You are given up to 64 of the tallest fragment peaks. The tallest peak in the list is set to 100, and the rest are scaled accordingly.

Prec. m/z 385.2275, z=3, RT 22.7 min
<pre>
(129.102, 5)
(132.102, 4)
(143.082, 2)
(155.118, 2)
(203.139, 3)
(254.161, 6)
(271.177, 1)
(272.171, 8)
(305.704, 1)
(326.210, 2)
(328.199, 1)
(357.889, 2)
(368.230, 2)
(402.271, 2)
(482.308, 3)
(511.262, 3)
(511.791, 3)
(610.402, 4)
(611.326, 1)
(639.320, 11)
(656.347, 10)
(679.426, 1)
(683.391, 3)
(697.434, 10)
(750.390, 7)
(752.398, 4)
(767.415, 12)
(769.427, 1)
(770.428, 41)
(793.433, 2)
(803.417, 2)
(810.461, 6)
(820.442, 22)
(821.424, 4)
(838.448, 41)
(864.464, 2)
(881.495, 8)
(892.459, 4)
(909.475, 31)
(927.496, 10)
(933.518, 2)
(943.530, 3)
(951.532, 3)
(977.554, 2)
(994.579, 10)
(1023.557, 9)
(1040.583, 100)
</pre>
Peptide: IPREQQKAAL (confidence 0.99)
PTMs: none; Elemental formula: C50H88N16O15; Precursor mass error: -0.7 ppm; Protein: DNA-directed RNA polymerase I subunit RPA2 (POLR1B, Q9H9Y6); Position in protein: 26-35; Species: Homo sapiens; Order not shown by the fragments: R3-Q6, K7-A8
Fragment annotation: y1 = 132.102, y2 = 203.139, y4 = 402.271, y8 = 943.530, y9 = 1040.583, b6 = 752.398, b8 = 951.532, b9^2 = 511.791, y7-18 = 769.427, y9-17 = 1023.557, b8-18 = 933.518, int KAA = 271.177, int QKA = 328.199, int PREQ = 511.262, int PREQQ = 639.320, int PREQQK = 767.415

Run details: Organism(s): Homo sapiens. The sample: strain: C1R.B*07:02; material: B-lymphoblastoid cells; genotype: transfected with HLA-B*07:02; treatment: uninfected; extract: HLA class I peptides immunopurified with W6/32 antibody; fraction: pool 8. Digestion protocol: none (no protease). The experiment used Q Exactive as its mass spectrometer.